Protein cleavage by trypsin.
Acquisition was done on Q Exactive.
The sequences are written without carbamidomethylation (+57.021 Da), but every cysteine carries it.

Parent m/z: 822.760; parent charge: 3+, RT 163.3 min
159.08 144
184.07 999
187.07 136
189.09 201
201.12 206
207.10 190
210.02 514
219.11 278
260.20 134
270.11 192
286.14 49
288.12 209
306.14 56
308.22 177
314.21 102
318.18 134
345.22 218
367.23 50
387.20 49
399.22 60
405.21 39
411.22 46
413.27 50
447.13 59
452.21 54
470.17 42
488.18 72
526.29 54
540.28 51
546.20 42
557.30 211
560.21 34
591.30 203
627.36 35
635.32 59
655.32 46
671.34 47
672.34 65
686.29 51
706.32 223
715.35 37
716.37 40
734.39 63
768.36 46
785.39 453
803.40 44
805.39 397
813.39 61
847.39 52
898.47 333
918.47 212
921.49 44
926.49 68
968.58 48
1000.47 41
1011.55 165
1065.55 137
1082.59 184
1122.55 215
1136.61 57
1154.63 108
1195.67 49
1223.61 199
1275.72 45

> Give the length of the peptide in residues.
23 residues long.

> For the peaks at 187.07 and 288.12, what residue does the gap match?
Taking the difference yields 101.05, in agreement with threonine (T), residue mass 101.05.

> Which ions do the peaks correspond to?
y2 +LK 260.20, y5 +TDD 591.30, y6 +D 706.32, y7 +V 805.39, y8 +I 918.47, y9 +F 1065.55, y10 +G 1122.55, y11 +T 1223.61, b2 +DA 187.07, b3 +T 288.12, b8 847.39, b3-H2O 270.11, b5-H2O 488.18, a2 159.08, internal DIG 286.14, internal TGF 306.14, internal SIL 314.21, internal GFI 318.18, internal LDIG 399.22, internal DTDD 447.13

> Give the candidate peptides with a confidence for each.
* DATMSILDIGLLTGFIVDTDDLK (99%)

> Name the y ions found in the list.
y2, y5, y6, y7, y8, y9, y10 and y11.

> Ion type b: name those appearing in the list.
b2, b3 and b8.